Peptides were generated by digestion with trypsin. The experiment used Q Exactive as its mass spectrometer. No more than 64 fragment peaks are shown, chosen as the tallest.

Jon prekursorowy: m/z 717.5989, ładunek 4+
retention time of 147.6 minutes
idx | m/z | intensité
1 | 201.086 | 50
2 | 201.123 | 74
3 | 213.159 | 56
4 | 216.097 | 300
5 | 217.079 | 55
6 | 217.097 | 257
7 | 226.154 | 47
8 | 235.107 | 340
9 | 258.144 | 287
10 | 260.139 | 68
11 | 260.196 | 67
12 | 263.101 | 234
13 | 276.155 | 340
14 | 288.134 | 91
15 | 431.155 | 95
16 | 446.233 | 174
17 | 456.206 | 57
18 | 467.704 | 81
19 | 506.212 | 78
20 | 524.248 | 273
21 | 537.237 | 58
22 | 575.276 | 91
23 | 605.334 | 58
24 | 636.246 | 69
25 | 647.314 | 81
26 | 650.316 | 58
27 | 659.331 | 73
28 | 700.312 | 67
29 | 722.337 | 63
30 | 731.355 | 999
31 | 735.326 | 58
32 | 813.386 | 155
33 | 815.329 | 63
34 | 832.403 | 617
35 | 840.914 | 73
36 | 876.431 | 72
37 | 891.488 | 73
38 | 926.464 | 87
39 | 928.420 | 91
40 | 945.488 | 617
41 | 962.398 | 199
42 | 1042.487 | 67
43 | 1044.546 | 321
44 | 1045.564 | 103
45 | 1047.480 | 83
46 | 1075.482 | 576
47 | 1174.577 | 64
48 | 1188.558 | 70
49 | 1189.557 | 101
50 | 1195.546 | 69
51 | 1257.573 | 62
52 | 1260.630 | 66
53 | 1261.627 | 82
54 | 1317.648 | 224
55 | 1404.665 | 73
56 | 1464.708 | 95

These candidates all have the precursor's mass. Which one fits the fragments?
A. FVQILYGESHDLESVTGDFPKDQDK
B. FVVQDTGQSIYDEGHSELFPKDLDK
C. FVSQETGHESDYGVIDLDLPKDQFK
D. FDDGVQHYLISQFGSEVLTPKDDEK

Option D. The b and y ions that match come to 1 for A, 1 for B, 0 for C and 14 for D.

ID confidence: 99%
Fragment ions:
internal IS: 201.123
internal VL: 213.159
internal SQ: 216.097
internal PK: 226.154
a2: 235.107
y2-H2O: 258.144
b2: 263.101
y2: 276.155
internal PKDD: 456.206
y4: 506.212
y12-H2O++: 650.316
y12++: 659.331
y6: 731.355
y7: 832.403
y8: 945.488
b8: 962.398
y9: 1044.546
a9: 1047.480
b9: 1075.482
b10: 1188.558
b10 iso1: 1189.557
y11: 1260.630
y11 iso1: 1261.627
y12: 1317.648
y13: 1464.708